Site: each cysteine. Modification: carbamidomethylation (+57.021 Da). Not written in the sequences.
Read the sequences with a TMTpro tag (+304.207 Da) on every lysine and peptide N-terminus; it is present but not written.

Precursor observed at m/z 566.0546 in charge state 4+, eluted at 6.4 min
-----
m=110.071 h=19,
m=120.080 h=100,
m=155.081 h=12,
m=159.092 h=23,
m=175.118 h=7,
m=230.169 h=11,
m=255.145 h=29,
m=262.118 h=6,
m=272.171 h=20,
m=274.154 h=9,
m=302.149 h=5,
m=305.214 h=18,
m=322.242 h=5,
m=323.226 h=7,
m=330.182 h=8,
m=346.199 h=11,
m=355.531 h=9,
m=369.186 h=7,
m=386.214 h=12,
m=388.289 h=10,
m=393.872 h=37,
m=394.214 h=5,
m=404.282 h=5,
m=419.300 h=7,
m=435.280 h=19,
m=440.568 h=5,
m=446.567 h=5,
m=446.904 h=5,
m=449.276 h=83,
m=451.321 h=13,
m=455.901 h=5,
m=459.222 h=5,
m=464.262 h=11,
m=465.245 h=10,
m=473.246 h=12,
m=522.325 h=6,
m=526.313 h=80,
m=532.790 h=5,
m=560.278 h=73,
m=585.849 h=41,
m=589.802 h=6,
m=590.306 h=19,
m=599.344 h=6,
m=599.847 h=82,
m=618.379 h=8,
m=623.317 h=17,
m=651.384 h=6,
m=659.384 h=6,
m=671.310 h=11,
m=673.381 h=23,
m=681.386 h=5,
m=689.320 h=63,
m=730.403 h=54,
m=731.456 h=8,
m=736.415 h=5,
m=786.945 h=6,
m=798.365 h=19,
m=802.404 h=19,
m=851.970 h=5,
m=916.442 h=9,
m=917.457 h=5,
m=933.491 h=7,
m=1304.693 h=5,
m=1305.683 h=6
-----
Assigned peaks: Imm-F at 120.080, internal-PG at 155.081, y1 at 175.118, y2-NH3 at 255.145, internal-FN at 262.118, y2 at 272.171, internal-PGF at 302.149, cleaved tag at 305.214, y3-NH3 at 369.186, y3 at 386.214, b2++ at 449.276, b1 at 465.245, y4 at 473.246, b4++ at 526.313, y5 at 560.278, b5++ at 599.847, y6-H2O at 671.310, b6++ at 673.381, y6 at 689.320, b7++ at 730.403, b8++ at 786.945, y7 at 802.404, y8 at 916.442
Sequence: CKPGFFNLESSNPR (99%)
Elemental formula: C88[13C]14H159N23[15N]4O28S
Share of listed intensity explained: 64%
Backbone bonds with an ion: 12 of 13
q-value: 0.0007
Taxon: Homo sapiens
Order not shown by the fragments: P3-G4

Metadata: The sample was sourced from Homo sapiens. Sample conditions: run type: fraction series; material: spinal cord tissue; extract: high-pH reversed-phase peptide fraction; fraction: 23. Peptides were produced with trypsin as the protease. The measurements used Orbitrap Astral as the mass spectrometer and HCD for fragmentation.